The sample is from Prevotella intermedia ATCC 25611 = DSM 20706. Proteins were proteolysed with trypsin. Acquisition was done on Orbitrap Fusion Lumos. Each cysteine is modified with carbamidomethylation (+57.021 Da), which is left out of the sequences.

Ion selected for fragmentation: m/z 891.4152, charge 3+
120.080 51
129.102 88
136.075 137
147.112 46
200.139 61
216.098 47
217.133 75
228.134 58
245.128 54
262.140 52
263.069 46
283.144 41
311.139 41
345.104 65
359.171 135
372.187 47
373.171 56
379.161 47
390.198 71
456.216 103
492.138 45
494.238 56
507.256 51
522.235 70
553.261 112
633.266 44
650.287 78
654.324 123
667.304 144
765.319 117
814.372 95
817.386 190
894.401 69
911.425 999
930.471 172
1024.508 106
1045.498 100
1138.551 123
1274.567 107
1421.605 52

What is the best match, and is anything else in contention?
KSQYFYIDNDM(ox)INIPFNYQDK (0.99)

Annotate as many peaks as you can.
y7 (911.425) | b6 (817.386) | b7 (930.471) | y5 (667.304) | immonium Y (136.075) | int. PFN (359.171) | b5 (654.324) | y9 (1138.551) | int. PFNYQD (765.319) | y4 (553.261) | b10 (1274.567) | y8 (1024.508) | y7²⁺ (456.216) | b8 (1045.498) | y6 (814.372) | y1-H2O (129.102) | y3 (390.198) | int. PFNY (522.235) | y7-NH3 (894.401) | int. DND (345.104) | int. IN-CO (200.139) | int. IN (228.134) | y3-NH3 (373.171) | b4-H2O²⁺ (245.128) | b11 (1421.605) | y2 (262.140) | immonium F (120.080) | b4 (507.256) | y3-H2O (372.187) | int. SQY (379.161) | int. SQ (216.098) | int. DM(ox) (263.069) | y1 (147.112) | int. DNDM(ox) (492.138) | int. YF (311.139) | int. YF-CO (283.144)

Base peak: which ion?
mz=911.425; ion=y7; description=the last 7 residues (PFNYQDK), charge 1+

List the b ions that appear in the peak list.
b4, b5, b6, b7, b8, b10 and b11.

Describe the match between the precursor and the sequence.
The theoretical m/z is 891.4161, which gives an error of -1.0 ppm.

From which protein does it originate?
Lipocalin-like domain-containing protein (CUB97_07310, A0A2M8MA30), residues 404 to 424; the same sequence is also encoded elsewhere (other genes: 13).